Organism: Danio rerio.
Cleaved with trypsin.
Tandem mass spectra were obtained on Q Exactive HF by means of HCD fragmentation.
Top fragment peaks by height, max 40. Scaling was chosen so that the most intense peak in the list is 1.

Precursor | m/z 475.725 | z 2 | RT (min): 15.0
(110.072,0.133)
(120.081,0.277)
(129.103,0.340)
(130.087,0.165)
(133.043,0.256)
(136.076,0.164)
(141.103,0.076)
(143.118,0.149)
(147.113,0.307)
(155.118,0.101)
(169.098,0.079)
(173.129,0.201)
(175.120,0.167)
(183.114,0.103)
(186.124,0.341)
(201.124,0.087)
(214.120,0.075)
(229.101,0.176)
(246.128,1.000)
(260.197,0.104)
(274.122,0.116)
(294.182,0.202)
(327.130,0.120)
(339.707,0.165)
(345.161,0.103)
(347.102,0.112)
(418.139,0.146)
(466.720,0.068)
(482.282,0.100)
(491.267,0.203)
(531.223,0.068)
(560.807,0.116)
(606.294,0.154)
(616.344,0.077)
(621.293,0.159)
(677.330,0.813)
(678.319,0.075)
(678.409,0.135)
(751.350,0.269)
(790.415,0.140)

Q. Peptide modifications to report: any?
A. Yes. Modification(s): carbamidomethylation on C1 and carbamidomethylation on C5.

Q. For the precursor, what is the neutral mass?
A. It comes to 949.435 Da, via (m/z − 1.00728) × 2.

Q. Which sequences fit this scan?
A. C[Carbamidomethyl]LADC[Carbamidomethyl]AIK
Probability correct: 99%

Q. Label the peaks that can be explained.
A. y1 +K = 147.113 | y2 +I = 260.197 | y4 +C[Carbamidomethyl]A = 491.267 | y5 +D = 606.294 | y6 +A = 677.330 | y7 +L = 790.415 | b2 +C[Carbamidomethyl]L = 274.122 | b3 +A = 345.161 | y1-18 = 129.103 | y1-17 = 130.087 | a1 = 133.043 | a2 = 246.128 | parent-18^2 = 466.720 | int(ADC[Carbamidomethyl]) = 347.102 | int(ADC[Carbamidomethyl]A) = 418.139

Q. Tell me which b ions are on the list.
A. b2 and b3.

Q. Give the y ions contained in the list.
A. y1, y2, y4, y5, y6 and y7.

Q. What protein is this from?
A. MICOS complex subunit MIC10 (micos10, Q0P405), residues 13 to 20.

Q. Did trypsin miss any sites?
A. None present.